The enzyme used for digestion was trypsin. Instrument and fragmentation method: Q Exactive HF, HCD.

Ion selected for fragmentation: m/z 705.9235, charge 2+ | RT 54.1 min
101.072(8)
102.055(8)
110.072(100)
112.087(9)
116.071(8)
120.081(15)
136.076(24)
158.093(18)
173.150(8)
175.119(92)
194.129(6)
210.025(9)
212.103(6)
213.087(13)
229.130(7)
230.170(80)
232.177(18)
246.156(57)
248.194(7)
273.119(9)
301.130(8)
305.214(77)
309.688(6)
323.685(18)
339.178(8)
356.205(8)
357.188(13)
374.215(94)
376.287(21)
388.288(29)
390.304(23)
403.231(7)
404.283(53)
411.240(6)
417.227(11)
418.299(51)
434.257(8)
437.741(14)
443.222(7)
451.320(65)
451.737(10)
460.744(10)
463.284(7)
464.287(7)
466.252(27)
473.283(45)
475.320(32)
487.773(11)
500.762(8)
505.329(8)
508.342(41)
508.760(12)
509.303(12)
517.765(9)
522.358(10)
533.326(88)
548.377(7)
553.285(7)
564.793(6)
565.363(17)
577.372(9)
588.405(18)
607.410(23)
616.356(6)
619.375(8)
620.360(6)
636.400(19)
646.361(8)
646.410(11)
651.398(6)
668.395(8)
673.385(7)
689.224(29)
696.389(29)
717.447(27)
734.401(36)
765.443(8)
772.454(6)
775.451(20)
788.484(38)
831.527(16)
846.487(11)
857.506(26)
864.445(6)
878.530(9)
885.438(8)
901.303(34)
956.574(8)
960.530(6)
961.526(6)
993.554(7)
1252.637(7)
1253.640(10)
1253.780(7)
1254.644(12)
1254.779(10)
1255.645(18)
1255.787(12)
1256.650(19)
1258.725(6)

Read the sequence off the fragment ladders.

Precursor m/z = 705.9235, charge = 2+, neutral mass = 1409.832 Da.

We read the y series from the C-terminus, starting from water plus a proton (19.018):
y1 451.320: +432.302 = K(+304.21)
y2 565.363: +114.043 = N
y3 636.400: +71.037 = A
y4 765.443: +129.043 = E
y5 878.530: +113.087 = L/I
y6 993.554: +115.024 = D
What is left from the last y ion to MH+: 417.29 = L/I with the terminal +304.21

Start at 1.007 (a proton) and follow the b series from the N-terminus:
b1 418.299: +417.292 = L/I with the terminal +304.21
b2 533.326: +115.027 = D
b3 646.410: +113.084 = L/I
b4 775.451: +129.041 = E
b5 846.487: +71.036 = A
b6 960.530: +114.043 = N
Last b ion to MH+ minus water: 432.30 = K(+304.21)

The matching sequence is (tmtpro)-LDLEANK(tmtpro), which has a calculated mass of 1409.838 Da. Note that the steps do not separate L from I.

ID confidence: 0.99
Marked peaks: imm(E) (102.055), cleaved tag (305.214), a1 (390.304), b1 (418.299), y1 (451.320), a2 (505.329), b2 (533.326), y2 (565.363), y3-NH3 (619.375), y3 (636.400), b3 (646.410), y4 (765.443), b4 (775.451), b5 (846.487), y5 (878.530), b6 (960.530), b6 iso1 (961.526), y6 (993.554)